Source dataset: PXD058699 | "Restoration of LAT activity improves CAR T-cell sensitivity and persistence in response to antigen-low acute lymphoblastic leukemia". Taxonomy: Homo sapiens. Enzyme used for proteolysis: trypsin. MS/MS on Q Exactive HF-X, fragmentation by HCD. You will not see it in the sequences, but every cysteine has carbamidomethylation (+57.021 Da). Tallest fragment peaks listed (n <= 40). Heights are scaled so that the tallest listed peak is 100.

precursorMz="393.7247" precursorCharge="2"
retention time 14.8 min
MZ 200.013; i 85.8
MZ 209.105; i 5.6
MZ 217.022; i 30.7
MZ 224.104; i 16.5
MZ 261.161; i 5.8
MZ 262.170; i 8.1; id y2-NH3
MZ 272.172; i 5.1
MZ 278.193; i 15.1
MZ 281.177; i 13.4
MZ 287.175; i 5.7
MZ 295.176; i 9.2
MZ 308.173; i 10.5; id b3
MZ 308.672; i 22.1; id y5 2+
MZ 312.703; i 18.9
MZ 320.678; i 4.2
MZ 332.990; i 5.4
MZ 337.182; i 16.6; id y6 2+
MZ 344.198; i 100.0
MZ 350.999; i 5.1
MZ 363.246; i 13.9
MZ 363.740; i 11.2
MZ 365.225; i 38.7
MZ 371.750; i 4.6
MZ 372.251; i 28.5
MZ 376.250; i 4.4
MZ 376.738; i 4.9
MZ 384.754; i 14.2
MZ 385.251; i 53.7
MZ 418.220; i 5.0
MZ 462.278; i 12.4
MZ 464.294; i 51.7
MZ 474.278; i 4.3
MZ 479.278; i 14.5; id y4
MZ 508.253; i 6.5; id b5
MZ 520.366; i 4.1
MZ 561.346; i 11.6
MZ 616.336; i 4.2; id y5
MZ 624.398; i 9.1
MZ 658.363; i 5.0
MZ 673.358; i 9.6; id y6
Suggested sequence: LGHAEQK[+4.0251]
Estimated confidence: more likely than not
Other possibilities: none
Measured neutral mass: 785.435 Da